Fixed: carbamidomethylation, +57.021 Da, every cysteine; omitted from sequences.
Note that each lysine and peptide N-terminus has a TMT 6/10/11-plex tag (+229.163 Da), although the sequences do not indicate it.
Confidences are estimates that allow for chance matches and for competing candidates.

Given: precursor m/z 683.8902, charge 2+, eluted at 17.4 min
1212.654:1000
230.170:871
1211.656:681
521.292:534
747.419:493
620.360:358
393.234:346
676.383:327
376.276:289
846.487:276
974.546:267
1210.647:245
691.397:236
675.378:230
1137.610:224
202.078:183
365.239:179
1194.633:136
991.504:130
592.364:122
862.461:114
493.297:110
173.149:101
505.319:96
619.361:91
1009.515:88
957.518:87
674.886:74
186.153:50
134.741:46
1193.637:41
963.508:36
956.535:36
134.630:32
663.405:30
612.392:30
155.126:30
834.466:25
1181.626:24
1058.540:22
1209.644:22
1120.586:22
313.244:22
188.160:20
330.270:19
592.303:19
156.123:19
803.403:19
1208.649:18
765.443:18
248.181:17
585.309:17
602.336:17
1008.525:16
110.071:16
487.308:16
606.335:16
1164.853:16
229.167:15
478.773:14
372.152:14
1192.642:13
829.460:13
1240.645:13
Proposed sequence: YQVAGNEK
Probability: 0.99
Mods: only the fixed ones
Theoretical neutral mass: 1365.7658 Da
Mass error: +0.0 ppm
Bonds covered: 7 of 7
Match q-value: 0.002
Protein: Transporter (EU348_12580, A0A411DNV3)
Location: 230-237
Specificity: one end was not made by the enzyme
Stretches of unproven order: none
Assignments:
mz,ion
230.170,intact tag
365.239,a1
372.152,internal AGNE
376.276,y1
393.234,b1
478.773,y7-18(2+)
487.308,y2-18
493.297,a2
505.319,y2
521.292,b2
592.364,a3
602.336,y3-17
619.361,y3
620.360,b3
663.405,a4
674.886,precursor-18(2+)
675.378,precursor-17(2+)
676.383,y4
691.397,b4
747.419,y5
829.460,y6-17
834.466,a6
846.487,y6
862.461,b6
956.535,y7-18
957.518,y7-17
963.508,a7
974.546,y7
991.504,b7

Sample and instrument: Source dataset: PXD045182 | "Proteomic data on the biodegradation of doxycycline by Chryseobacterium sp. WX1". The sample derives from Chryseobacterium sp. P567. The sample: strain: WX1; material: cells; time: 24 h; medium: doxycycline degradation medium. The peptides result from digestion with trypsin. Measured on Orbitrap Exploris 480 (HCD).